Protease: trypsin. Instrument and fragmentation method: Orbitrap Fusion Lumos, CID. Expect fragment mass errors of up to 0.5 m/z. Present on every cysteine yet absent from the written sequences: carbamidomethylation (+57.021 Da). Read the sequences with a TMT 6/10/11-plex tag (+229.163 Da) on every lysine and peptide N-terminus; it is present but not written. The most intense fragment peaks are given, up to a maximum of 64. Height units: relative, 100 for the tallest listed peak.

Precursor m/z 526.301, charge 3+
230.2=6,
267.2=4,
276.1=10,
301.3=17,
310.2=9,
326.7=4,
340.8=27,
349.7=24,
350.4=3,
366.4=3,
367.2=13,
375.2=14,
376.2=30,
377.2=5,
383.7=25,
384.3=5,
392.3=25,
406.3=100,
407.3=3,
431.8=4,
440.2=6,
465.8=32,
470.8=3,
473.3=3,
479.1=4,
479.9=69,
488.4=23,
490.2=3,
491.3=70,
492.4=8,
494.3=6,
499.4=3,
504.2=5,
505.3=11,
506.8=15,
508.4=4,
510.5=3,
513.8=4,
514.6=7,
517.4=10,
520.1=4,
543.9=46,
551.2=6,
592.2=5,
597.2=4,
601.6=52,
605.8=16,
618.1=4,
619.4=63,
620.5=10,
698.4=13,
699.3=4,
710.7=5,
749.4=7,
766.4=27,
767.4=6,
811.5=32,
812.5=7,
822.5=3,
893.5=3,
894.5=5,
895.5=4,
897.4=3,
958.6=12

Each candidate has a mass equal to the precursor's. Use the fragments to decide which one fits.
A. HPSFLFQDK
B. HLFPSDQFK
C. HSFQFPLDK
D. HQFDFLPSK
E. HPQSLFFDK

Which one? A, HPSFLFQDK. Matched b and y ions per candidate: 20 for A, 10 for B, 8 for C, 4 for D and 7 for E.

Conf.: near certain
Fragment assignments:
| m/z | ion |
|---|---|
| 406.3 | b5++ |
| 491.3 | y2 |
| 479.9 | b6++ |
| 619.4 | y3 |
| 601.6 | b8++ |
| 543.9 | b7++ |
| 811.5 | b5 |
| 376.2 | y1 |
| 340.8 | b4-H2O++ |
| 766.4 | y4 |
| 383.7 | y4++ |
| 349.7 | b4++ |
| 605.8 | y8++ |
| 375.2 | y4-NH3++ or y4-H2O++ |
| 367.2 | b1 |
| 698.4 | b4 |
| 958.6 | b6 |
| 620.5 | y3 M+1 |
| 276.1 | b3++ |
| 310.2 | y3++ |
| 492.4 | y2 M+1 |
| 812.5 | b5 M+1 |
| 749.4 | y4-NH3 |
| 767.4 | y4 M+1 |
| 440.2 | y5++ |
| 377.2 | y1 M+1 |
| 513.8 | y6++ |
| 699.3 | b4 M+1 |
| 473.3 | y2-H2O |